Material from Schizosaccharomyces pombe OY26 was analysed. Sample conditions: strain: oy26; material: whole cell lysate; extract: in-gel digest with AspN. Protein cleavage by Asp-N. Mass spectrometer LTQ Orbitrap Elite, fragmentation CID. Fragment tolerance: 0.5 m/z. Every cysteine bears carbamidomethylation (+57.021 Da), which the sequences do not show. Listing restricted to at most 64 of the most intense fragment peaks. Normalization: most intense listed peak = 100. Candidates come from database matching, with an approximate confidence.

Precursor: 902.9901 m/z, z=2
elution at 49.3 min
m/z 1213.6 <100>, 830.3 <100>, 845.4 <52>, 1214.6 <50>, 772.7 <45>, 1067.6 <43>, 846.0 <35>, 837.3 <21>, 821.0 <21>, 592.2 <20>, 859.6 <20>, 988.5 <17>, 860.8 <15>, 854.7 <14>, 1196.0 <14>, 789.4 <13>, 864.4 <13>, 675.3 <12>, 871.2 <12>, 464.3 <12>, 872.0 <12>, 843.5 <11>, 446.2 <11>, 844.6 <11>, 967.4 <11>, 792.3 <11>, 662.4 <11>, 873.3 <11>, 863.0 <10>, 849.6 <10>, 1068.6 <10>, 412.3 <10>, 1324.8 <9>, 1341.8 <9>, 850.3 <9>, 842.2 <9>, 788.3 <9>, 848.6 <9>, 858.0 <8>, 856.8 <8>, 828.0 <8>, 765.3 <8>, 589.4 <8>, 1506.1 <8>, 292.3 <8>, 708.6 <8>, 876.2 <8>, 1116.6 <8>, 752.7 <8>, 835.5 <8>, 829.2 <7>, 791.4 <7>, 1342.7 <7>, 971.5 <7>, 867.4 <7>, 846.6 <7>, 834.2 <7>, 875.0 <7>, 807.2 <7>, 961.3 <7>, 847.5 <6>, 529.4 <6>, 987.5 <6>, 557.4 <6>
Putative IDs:
* DGKYQPKEAILRMKQ (99%)
Modified residues: none | Elemental formula: C79H133N23O23S | Precursor mass error: -0.5 ppm | Explained intensity: 45% | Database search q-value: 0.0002 | Observed mass: 1803.966 Da
Marked peaks:
675.3 y5
859.6 y7 +AI
988.5 y8 +E
1116.6 y9 +K
1213.6 y10 +P
1341.8 y11 +Q
845.4 y14++ +GKY
464.3 b4
592.2 b5 +Q
830.3 b14++
971.5 y8-NH3
662.4 y11-H2O++
446.2 b4-H2O
789.4 a7
1214.6 y10 isotope
1342.7 y11 isotope